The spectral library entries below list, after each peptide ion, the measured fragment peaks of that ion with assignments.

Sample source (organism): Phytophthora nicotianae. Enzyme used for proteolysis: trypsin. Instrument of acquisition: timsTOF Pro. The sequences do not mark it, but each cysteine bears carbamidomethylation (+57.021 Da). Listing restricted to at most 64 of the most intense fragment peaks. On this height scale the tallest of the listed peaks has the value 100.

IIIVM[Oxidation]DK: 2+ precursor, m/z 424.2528
213.196 / 1,
271.186 / 2,
274.187 / 3,
288.201 / 2,
310.208 / 2,
321.703 / 1,
322.200 / 4,
326.252 / 2,
346.181 / 2,
357.219 / 3,
360.197 / 2 internal IVM[Oxidation],
362.004 / 2,
362.163 / 2,
372.223 / 3,
389.251 / 10,
391.164 / 2 y(3)-H2O+,
395.258 / 2,
409.180 / 14 y(3)+,
421.260 / 3,
431.240 / 3,
444.245 / 5 y(4)-CH4SO+,
475.224 / 5 internal IVM[Oxidation]D,
485.326 / 2,
496.186 / 1,
502.339 / 23,
508.248 / 29 y(4)+,
518.276 / 5,
525.270 / 2,
530.239 / 4,
535.303 / 5,
557.331 / 45 y(5)-CH4SO+,
559.210 / 3,
575.302 / 9,
586.347 / 4,
591.274 / 1,
592.321 / 20,
602.251 / 1,
603.386 / 13,
618.333 / 3,
621.331 / 100 y(5)+,
642.397 / 11,
650.345 / 2,
653.252 / 1,
660.406 / 73,
662.396 / 4,
670.417 / 17 y(6)-CH4SO+,
672.415 / 5,
676.350 / 2,
686.323 / 4,
687.278 / 2,
689.347 / 3,
703.359 / 2,
713.438 / 1,
717.398 / 2 y(6)-NH3+,
721.369 / 14,
731.454 / 2,
732.342 / 2,
734.413 / 47 y(6)+,
741.423 / 2,
743.432 / 1,
811.424 / 3,
831.414 / 27,
1115.462 / 2,
1241.812 / 3
Est. probability: 0.95

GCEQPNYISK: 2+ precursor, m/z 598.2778
256.096 / 1,
347.105 / 2 b(3)+,
347.237 / 2 y(3)+,
349.246 / 1,
361.623 / 2,
364.132 / 2,
375.173 / 2,
416.722 / 1 y(7)-NH3++,
429.160 / 1,
457.151 / 3 b(4)-H2O+,
460.289 / 2,
475.165 / 7 b(4)+,
481.251 / 1,
486.200 / 1,
488.252 / 2 internal PNYI,
510.292 / 3 y(4)+,
527.136 / 1,
537.566 / 2,
561.265 / 2,
580.778 / 1,
581.261 / 3,
589.269 / 4 precursor-H2O++,
624.341 / 4 y(5)+,
634.838 / 1,
686.222 / 1,
687.359 / 1,
695.200 / 3,
703.363 / 5,
721.392 / 100 y(6)+,
727.348 / 1,
744.329 / 1,
832.426 / 15 y(7)-NH3+,
849.325 / 1 b(7)+,
849.448 / 22 y(7)+,
851.455 / 3,
943.477 / 3,
945.379 / 3 b(8)-NH3+,
960.486 / 4 y(8)-H2O+,
961.454 / 7 y(8)-NH3+,
962.457 / 8 y(8)-NH3+ 13C,
963.405 / 5,
978.492 / 34 y(8)+,
1138.522 / 5 y(9)+,
1178.518 / 8,
1196.555 / 19,
1698.639 / 4
Est. probability: 0.99